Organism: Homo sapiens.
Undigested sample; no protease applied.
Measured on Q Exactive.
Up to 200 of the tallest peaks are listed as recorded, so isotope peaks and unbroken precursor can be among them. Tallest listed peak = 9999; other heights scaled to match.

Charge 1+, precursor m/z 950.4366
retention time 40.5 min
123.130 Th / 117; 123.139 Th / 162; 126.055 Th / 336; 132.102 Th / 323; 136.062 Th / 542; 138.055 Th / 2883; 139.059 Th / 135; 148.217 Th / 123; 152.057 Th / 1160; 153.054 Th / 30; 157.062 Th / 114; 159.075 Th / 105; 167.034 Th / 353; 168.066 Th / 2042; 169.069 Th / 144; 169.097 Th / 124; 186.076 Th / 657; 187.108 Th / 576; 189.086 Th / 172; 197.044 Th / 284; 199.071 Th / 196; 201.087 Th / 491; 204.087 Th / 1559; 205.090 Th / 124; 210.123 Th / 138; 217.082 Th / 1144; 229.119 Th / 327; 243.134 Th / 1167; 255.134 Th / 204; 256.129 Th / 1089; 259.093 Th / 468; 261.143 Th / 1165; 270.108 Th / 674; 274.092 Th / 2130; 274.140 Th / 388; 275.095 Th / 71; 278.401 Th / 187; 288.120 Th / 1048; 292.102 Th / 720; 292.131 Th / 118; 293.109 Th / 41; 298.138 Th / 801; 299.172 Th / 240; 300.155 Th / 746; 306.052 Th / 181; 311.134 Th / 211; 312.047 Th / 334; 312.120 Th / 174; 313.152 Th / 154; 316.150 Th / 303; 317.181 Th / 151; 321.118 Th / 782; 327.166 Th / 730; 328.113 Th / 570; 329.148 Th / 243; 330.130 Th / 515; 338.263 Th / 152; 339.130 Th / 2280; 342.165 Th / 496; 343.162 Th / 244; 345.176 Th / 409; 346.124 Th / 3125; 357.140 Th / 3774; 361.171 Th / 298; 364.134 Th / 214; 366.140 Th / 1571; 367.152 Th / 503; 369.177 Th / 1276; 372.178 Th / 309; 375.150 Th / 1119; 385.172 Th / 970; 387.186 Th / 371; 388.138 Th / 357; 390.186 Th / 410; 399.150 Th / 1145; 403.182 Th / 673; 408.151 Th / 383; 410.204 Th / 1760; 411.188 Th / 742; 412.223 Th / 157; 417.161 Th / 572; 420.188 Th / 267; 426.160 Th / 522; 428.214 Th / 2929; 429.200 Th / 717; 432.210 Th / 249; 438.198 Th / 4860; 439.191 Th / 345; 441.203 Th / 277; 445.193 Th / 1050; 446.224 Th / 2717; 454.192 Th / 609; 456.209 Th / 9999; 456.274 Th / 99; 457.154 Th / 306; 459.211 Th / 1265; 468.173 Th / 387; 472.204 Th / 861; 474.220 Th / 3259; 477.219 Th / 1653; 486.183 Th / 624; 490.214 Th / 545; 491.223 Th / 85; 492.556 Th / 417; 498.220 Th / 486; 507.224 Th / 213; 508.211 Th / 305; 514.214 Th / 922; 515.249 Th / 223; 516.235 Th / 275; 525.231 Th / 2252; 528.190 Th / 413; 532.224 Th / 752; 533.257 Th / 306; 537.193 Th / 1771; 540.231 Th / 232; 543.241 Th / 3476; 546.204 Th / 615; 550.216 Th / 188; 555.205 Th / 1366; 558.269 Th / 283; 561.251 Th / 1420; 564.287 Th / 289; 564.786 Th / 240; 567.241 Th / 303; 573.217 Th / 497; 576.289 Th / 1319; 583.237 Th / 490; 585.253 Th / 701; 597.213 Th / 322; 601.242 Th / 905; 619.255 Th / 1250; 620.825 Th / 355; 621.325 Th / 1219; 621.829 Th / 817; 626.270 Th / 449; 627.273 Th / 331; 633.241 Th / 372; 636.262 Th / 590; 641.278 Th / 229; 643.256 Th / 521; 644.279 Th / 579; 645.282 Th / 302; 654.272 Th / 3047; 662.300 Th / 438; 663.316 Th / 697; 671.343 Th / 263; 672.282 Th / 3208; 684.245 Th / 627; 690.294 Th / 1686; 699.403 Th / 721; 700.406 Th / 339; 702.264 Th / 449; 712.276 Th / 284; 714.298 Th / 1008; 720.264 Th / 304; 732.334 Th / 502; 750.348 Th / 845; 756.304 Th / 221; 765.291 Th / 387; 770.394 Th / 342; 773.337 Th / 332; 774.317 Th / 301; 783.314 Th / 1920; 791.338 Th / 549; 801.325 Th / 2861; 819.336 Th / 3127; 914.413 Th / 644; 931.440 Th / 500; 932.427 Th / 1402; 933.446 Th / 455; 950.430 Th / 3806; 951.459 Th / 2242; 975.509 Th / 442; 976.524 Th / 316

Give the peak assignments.
y1 +L	132.102
y2 +E	261.143
y3 +E	390.186
y4 +S	477.219
y5 +V	576.289
y6 +S	663.316
y7 +S	750.348
b2 +EA	201.087
b3 +S	288.120
b4 +S	375.150
b5 +V	474.220
b6 +S	561.251
b7 +E	690.294
b8 +E	819.336
y2-H2O	243.134
y3-H2O	372.178
y4-H2O	459.211
y7-H2O	732.334
b4-H2O	357.140
b5-H2O	456.209
b6-H2O	543.241
b7-H2O	672.282
b8-H2O	801.325
a5	446.224
a6	533.257
a7	662.300
a8	791.338
precursor-H2O	932.427
precursor	950.430
int SSV-H2O	256.129
int SSV	274.140
int VSE-H2O	298.138
int VSE	316.150
int SEE-H2O	328.113
int ASSV	345.176
int SEE	346.124
int SSVS	361.171
int SVSE	403.182
int VSEE	445.193

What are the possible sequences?
EASSVSEEL (0.99)

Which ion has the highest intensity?
That's b5-H2O at m/z 456.209, in other words the first 5 residues (EASSV), charge 1+ after loss of water.

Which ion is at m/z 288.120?
The peak at m/z 288.120 is b3: the first 3 residues (EAS), charge 1+.

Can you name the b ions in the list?
b2, b3, b4, b5, b6, b7 and b8.

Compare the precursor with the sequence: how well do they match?
The computed m/z is 950.4313; the error is therefore +5.6 ppm.